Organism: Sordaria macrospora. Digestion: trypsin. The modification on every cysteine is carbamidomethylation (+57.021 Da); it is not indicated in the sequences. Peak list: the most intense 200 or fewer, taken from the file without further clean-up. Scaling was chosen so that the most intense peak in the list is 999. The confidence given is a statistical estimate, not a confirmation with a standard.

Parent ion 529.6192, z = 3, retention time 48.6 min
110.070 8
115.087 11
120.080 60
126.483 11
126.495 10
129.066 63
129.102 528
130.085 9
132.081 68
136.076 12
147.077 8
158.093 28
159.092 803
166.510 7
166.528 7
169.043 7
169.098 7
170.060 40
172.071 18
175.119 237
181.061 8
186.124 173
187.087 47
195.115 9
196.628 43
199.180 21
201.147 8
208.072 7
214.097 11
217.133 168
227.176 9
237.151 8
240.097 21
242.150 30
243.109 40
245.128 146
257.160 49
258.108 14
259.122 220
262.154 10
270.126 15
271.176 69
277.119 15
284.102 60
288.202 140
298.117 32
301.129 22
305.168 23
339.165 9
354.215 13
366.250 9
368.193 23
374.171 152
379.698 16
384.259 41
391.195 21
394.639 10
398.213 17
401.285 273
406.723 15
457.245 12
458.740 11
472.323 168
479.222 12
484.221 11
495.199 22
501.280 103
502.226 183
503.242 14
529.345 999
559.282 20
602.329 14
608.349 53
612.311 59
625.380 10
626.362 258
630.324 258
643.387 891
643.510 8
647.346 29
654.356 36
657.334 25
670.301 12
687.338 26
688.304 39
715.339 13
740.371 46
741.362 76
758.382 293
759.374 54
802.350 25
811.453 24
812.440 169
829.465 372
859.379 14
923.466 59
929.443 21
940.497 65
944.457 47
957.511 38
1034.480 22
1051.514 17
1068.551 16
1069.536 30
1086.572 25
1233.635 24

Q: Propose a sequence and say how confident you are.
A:
- AGKPFEQWNGALLR	secure

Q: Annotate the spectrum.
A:
ion	m/z
y1	175.119
y2	288.202
y3	401.285
y3++	201.147
y4	472.323
y6	643.387
y7	829.465
y9	1086.572
y10	1233.635
b2	129.066
b3	257.160
b4	354.215
b5	501.280
b6	630.324
b7	758.382
b7++	379.698
b8	944.457
y1-NH3	158.093
y2-NH3	271.176
y3-NH3	384.259
y6-NH3	626.362
y7-NH3	812.440
y7-NH3++	406.723
y8-NH3	940.497
y9-H2O	1068.551
y9-NH3	1069.536
y11-NH3++	657.334
b3-H2O++	120.080
b4-NH3++	169.098
b6-H2O	612.311
b7-H2O	740.371
b7-NH3	741.362
a6	602.329
int. NG	172.071
int. GK	186.124
int. LL-CO	199.180
int. PF-CO	217.133
int. LL	227.176
int. EQ-H2O	240.097
int. GAL	242.150
int. NGA	243.109
int. PF	245.128
int. EQ	258.108
int. FE	277.119
int. WN	301.129
int. PFE	374.171
int. PFEQ	502.226
int. PFEQW	688.304
int. PFEQWN	802.350
W immonium	159.092

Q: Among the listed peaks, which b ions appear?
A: b2, b3, b4, b5, b6, b7 and b8.

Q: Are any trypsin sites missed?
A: No missed sites.

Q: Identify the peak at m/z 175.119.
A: The peak at m/z 175.119 is the ion y1, which here means the last residue (R), charge 1+.